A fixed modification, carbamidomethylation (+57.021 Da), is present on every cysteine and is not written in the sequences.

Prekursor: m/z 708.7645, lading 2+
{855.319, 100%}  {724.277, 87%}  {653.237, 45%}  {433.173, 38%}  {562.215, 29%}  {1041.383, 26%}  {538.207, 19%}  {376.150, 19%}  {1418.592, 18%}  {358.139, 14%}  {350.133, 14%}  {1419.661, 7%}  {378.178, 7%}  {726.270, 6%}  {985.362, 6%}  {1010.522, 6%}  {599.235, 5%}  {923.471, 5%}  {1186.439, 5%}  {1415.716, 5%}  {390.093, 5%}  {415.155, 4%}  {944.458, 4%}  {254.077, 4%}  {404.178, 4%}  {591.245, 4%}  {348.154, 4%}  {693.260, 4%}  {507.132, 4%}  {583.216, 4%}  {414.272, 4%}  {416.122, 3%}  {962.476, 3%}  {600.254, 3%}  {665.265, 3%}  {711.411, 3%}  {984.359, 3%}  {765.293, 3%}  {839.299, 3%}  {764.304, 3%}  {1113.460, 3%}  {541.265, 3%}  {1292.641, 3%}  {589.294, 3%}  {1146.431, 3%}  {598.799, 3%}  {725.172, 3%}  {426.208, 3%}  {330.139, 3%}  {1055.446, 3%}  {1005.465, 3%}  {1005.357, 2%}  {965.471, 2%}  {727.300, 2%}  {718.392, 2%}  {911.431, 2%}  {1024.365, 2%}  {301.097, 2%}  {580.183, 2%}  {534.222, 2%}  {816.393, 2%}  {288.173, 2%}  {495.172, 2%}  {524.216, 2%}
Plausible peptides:
1) (pyro)-ETYGEMADCCAK (prob. 70%)
2) something else (prob. 30%)
Measured neutral mass: 1415.514 Da
Matched peaks:
a(3) 348.154
int. YGE 350.133
b(3)-H2O 358.139
b(3) 376.150
y(3) 378.178
b(4)-H2O 415.155
b(4) 433.173
int. ADCC 507.132
a(5) 534.222
y(4) 538.207
b(5) 562.215
y(5) 653.237
a(6) 665.265
b(6) 693.260
y(6) 724.277
b(7) 764.304
y(7) 855.319
y(8) 984.359
y(9)-NH3 1024.365
y(9) 1041.383
y(10)-H2O 1186.439

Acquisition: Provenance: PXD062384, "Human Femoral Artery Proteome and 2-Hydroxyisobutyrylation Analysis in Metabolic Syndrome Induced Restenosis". This one is from Homo sapiens. The study examines how metabolic syndrome relates to restenosis after stenting in peripheral arterial disease, profiling the proteome and lysine 2-hydroxyisobutyrylation (Khib) in human femoral artery tissue. Whole-proteome and Khib-modified peptide analyses were performed on restenotic vessels from patients with and without metabolic syndrome. The peptides come from proteins digested with trypsin. Mass spectrometer: timsTOF Pro. Processing: isotope clusters collapsed and converted to charge 1; other peaks left as measured.